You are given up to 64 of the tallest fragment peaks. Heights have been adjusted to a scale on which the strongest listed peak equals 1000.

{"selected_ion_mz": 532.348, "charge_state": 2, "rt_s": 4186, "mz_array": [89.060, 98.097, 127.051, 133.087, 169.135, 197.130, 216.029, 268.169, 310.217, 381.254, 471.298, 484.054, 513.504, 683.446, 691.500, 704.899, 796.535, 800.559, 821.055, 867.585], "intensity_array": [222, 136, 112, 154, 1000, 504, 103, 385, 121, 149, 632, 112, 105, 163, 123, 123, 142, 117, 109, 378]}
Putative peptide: (+26.02)-AVALVLPNLK
Estimated probability: 0.40
Competing matches: another sequence or form - 0.60
Fragment ions:
ion	m/z
a2	169.135
b2	197.130
b3	268.169
int(VLP)	310.217
b4	381.254
y4	471.298
y6	683.446
y7	796.535
y8	867.585

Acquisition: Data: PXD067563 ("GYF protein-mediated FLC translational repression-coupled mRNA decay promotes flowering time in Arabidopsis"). The sample was sourced from Arabidopsis thaliana. Sample details: material: seedlings; time: 1 week old; genotype: wild type; treatment: GFP-Trap pull-down; extract: GFP-Trap immunoprecipitate, on-bead digest. The peptides result from digestion with trypsin. Fragmentation was carried out by HCD, with Orbitrap Eclipse as the instrument.